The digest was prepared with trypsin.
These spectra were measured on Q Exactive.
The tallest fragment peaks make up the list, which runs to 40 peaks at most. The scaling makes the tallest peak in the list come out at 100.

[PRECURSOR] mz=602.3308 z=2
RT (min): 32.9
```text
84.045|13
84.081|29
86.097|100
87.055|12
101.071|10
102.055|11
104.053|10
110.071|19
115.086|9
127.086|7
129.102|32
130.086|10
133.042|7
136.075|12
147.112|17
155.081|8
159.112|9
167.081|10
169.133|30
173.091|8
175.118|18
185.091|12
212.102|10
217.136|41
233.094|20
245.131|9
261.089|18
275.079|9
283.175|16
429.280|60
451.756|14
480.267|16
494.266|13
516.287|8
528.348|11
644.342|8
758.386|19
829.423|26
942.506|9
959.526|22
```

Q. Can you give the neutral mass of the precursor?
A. With 1.00728 as the proton mass, (m/z − 1.00728) × 2 = 1202.647 Da.

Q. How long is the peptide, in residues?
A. The peptide is 11 residues long.

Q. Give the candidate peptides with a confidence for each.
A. IMGPNYVPGKK
Assignment confidence: confident

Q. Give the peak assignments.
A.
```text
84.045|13 none
84.081|29 immonium K-NH3
86.097|100 immonium L/I
87.055|12 immonium N
101.071|10 none
102.055|11 none
104.053|10 immonium M
110.071|19 none
115.086|9 none
127.086|7 internal GP-CO
129.102|32 y1-H2O
130.086|10 y1-NH3
133.042|7 none
136.075|12 immonium Y
147.112|17 y1
155.081|8 internal GP
159.112|9 none
167.081|10 none
169.133|30 none
173.091|8 none
175.118|18 none
185.091|12 none
212.102|10 internal PN
217.136|41 a2
233.094|20 none
245.131|9 b2
261.089|18 none
275.079|9 none
283.175|16 internal PGK
429.280|60 y4
451.756|14 y8++
480.267|16 y9++
494.266|13 none
516.287|8 none
528.348|11 y5
644.342|8 none
758.386|19 none
829.423|26 none
942.506|9 y9-NH3
959.526|22 y9
```
Another precursor seems to contribute: EMIANQNNLR/2 at m/z 601.80, with 175.12: y1, 261.09: b2, 516.29: y4, 644.34: y5, 758.39: y6, 829.42: y7